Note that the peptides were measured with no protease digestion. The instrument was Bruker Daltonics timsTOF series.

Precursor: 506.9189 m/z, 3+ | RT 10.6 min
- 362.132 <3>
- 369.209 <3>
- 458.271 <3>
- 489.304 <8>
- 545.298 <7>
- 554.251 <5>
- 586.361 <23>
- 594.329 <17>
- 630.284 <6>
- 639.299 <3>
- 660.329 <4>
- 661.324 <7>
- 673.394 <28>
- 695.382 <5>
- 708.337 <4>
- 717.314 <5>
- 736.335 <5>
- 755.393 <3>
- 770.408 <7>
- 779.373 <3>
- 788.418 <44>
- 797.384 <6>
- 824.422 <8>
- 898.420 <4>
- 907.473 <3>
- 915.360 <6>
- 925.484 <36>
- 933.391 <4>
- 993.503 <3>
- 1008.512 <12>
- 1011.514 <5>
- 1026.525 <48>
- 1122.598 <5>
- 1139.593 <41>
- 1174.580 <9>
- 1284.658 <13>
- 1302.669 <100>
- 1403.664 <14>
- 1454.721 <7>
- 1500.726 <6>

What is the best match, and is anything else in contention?
DTYLTHDSPSVRK 99%

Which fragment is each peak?
489.304: y4; 586.361: y5; 673.394: y6; 788.418: y7; 925.484: y8; 1026.525: y9; 1139.593: y10; 1302.669: y11; 933.391: b8; 770.408: y7-H2O; 907.473: y8-H2O; 1008.512: y9-H2O; 1284.658: y11-H2O; 362.132: b3-H2O

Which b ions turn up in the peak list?
b8.